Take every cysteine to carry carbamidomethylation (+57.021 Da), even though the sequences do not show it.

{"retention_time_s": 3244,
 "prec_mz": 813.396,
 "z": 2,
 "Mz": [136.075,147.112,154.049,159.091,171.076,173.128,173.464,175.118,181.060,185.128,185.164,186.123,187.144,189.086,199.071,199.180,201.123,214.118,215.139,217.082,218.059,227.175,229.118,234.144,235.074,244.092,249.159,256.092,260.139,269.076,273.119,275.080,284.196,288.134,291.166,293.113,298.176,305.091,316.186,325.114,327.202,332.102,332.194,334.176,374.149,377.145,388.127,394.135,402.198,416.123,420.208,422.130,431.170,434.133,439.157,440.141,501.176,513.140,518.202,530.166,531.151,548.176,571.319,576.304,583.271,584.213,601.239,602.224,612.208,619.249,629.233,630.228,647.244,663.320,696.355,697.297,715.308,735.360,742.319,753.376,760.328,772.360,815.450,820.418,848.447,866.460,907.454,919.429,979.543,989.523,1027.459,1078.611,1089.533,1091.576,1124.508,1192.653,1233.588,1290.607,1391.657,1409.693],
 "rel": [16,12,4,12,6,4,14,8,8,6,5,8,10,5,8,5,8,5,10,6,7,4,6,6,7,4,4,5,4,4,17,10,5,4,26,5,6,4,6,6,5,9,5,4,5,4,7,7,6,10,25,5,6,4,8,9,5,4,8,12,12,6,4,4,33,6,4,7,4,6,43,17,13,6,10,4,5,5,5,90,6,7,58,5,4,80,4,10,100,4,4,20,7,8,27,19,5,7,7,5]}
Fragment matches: immonium Y 136.075, y(1)+ 147.112, internal-NV-CO 186.123, a(2)+ 189.086, b(2)-H2O+ 199.071, internal-II-CO 199.180, internal-NV 214.118, b(2)+ 217.082, internal-GC 218.059, internal-II 227.175, y(2)+ 234.144, b(3)-H2O+ 256.092, internal-CN 275.080, internal-IIG 284.196, y(3)+ 291.166, internal-YE 293.113, internal-SGC 305.091, internal-NVI 327.202, internal-GCN 332.102, internal-GLY 334.176, internal-CNV 374.149, y(4)-H2O+ 402.198, b(4)-H2O+ 416.123, y(4)+ 420.208, internal-GCNV 431.170, b(4)+ 434.133, b(5)-H2O+ 530.166, b(5)-NH3+ 531.151, b(5)+ 548.176, y(5)+ 583.271, a(6)+ 619.249, b(6)-H2O+ 629.233, b(6)+ 647.244, y(6)+ 696.355, y(7)-H2O+ 735.360, b(7)-H2O+ 742.319, y(7)+ 753.376, b(7)+ 760.328, y(8)-H2O+ 848.447, y(8)+ 866.460, y(9)+ 979.543, y(10)+ 1078.611, y(11)+ 1192.653
Plausible peptides:
1. ESGCNVIIGLYEGSK, 99%
Modified residues: only the fixed ones
Elemental formula: C69H112N18O25S
Share of listed intensity explained: 60%
Cleavages seen: 12 of 14
Neutral mass: 1624.777 Da
Order not fixed by the main ion series: E1-S2, G3-C4

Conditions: The proteins underwent trypsin digestion. Instrument and fragmentation method: Orbitrap Fusion, HCD.